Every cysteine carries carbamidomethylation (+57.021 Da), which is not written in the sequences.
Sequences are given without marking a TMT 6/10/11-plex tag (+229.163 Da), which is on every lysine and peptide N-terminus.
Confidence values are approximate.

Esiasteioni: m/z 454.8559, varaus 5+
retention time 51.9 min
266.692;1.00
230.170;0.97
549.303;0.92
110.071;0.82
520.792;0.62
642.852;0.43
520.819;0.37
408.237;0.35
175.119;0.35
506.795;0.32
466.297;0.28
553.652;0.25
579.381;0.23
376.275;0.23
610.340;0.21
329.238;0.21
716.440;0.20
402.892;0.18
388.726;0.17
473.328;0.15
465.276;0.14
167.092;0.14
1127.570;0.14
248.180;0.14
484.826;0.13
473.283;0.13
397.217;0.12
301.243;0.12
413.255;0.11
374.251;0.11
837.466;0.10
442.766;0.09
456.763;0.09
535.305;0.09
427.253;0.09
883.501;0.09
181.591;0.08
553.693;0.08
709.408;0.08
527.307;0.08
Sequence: VHIHHPPEASVQVHQVAR
Probability: 0.99
Next best: none close
Precursor mass error: +1.6 ppm
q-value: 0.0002
Observed mass: 2269.243 Da
Residues whose order the peaks leave open: P6-V11, Q15-A17
Peaks accounted for: 110.071 immonium H, 175.119 y1, 230.170 cleaved tag, 301.243 a1, 329.238 b1, 427.253 b5^2, 466.297 b2, 473.283 y4, 579.381 b3, 610.340 y5, 709.408 y6, 716.440 b4, 837.466 y7

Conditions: The sample under study is from Sus scrofa domesticus. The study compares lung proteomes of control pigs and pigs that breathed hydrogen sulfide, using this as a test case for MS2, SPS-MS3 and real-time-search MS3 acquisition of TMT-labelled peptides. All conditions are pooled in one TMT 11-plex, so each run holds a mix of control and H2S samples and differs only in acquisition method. Sample details: material: lung tissue; tmt mix: control and hydrogen sulfide inhalation lung samples; fraction: fraction 4. Proteins were subjected to digestion with trypsin. Note that the data were acquired on Orbitrap Fusion Lumos with HCD fragmentation.